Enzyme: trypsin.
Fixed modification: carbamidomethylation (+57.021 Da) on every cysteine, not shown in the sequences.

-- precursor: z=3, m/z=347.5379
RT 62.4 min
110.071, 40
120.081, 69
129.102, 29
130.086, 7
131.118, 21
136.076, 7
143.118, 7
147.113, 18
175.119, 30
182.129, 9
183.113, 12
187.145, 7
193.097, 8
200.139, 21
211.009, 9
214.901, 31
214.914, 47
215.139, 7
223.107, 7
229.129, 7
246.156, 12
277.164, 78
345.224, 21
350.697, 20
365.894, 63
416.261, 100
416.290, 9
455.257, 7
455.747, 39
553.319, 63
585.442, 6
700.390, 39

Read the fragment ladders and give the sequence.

The precursor has m/z 347.5379 and charge 3+, which gives a neutral mass of 1039.592 Da.

y ladder, starting at 19.018 for water plus a proton, read from the C-terminus:
y1 175.119: +156.101 = R
y2 246.156: +71.037 = A
y3 345.224: +99.068 = V
y4 416.261: +71.037 = A
y5 553.319: +137.058 = H
y6 700.390: +147.071 = F
From: last y ion; to: whole peptide (MH+); difference: 340.21 = residues not identified by this step

These singly charged ions give only part of the sequence: [340.21 Da]FHAVAR.

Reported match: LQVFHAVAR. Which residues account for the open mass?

Gap 340.21 -> LQV (340.211)
Peptide mass: 1039.593 Da (calculated).

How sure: 0.99
Marked peaks:
ion	m/z
H immonium	110.071
F immonium	120.081
y1	175.119
y2-17	229.129
y2	246.156
y5^2	277.164
y3	345.224
y6^2	350.697
y4	416.261
y8-17^2	455.747
y5	553.319
y6	700.390